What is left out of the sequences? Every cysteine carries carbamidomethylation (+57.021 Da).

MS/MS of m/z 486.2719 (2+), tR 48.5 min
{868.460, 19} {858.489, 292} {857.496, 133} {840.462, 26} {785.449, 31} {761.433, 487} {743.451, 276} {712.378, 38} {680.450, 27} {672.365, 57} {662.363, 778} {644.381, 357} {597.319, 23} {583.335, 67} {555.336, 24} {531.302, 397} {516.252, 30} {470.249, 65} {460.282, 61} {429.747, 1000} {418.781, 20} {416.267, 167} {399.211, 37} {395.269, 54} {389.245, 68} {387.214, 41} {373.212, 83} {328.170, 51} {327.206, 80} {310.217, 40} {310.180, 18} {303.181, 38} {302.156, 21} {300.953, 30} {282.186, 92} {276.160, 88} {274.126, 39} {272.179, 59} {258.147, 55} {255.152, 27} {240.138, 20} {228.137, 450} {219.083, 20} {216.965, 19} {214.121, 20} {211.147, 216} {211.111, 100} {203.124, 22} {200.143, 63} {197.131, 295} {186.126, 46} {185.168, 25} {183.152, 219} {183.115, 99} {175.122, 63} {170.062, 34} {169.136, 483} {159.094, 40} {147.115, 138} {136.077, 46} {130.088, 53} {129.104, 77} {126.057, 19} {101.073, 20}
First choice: WLALDPEK (prob. 0.90)
PTMs: none; Monoisotopic mass: 970.5124 Da; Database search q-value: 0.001; Protein's organism: Carnobacterium divergens; Order not fixed by the main ion series: A3-D5
Peak labels:
* 147.115 = y1
* 276.160 = y2
* 373.212 = y3
* 672.365 = y6
* 785.449 = y7
* 129.104 = y1-18
* 130.088 = y1-17
* 258.147 = y2-18
* 328.170 = y6-17^2
* 272.179 = a2
* 159.094 = Imm-W
Probable co-eluting peptide: LPVMAALEK/2 at m/z 486.29, with b2 211.147, b3 310.217, y3 389.245, y4 460.282, b6 583.335, y6 662.363, y7 761.433, y8 858.489

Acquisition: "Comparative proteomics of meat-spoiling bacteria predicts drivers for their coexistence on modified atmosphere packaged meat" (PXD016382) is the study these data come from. Recorded for this sample: material: bacterial cells; medium: meat simulation medium; time: exponential growth phase. Digestion protease: trypsin. Acquired on Q Exactive HF-X with HCD.